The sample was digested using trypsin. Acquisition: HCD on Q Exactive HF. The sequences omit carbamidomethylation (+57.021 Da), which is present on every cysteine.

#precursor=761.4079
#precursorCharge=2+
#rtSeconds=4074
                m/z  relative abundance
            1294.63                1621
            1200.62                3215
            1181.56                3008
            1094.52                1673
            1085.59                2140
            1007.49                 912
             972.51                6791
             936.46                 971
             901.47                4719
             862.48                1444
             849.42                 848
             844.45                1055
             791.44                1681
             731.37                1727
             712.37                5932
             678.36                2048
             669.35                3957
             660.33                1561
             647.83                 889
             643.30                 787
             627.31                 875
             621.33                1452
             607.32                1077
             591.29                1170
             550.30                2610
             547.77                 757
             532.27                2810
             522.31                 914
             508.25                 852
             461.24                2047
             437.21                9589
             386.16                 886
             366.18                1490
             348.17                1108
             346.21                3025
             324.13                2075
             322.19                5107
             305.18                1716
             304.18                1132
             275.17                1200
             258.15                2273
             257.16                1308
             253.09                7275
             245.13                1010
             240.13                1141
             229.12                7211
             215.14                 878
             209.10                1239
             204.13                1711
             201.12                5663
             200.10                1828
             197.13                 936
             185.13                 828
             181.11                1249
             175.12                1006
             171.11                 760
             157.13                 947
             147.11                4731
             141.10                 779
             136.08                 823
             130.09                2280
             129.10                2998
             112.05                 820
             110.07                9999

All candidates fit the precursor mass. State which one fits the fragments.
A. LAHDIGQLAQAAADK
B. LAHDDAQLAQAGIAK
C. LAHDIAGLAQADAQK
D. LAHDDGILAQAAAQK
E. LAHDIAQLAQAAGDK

Option C. Matching b and y ions: 10 for A, 7 for B, 21 for C, 9 for D and 14 for E.

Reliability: 0.99
Peaks accounted for: y1 (147.11), y2 (275.17), y3 (346.21), y4 (461.24), y5 (532.27), y6 (660.33), y7 (731.37), y8 (844.45), y9 (901.47), y10 (972.51), y11 (1085.59), y12 (1200.62), y13++ (669.35), b2 (185.13), b3 (322.19), b4 (437.21), b5 (550.30), b6 (621.33), b7 (678.36), b8 (791.44), b9 (862.48), y1-H2O (129.10), y1-NH3 (130.09), y2-H2O (257.16), y2-NH3 (258.15), y6-NH3 (643.30), b3-H2O (304.18), a2 (157.13), a5 (522.31), internal-GL (171.11), internal-AH-CO (181.11), internal-AQ (200.10), internal-DI-CO (201.12), internal-AH (209.10), internal-DI (229.12), internal-HD (253.09), internal-AHD (324.13), internal-HDI (366.18), internal-AQAD (386.16), immonium H (110.07)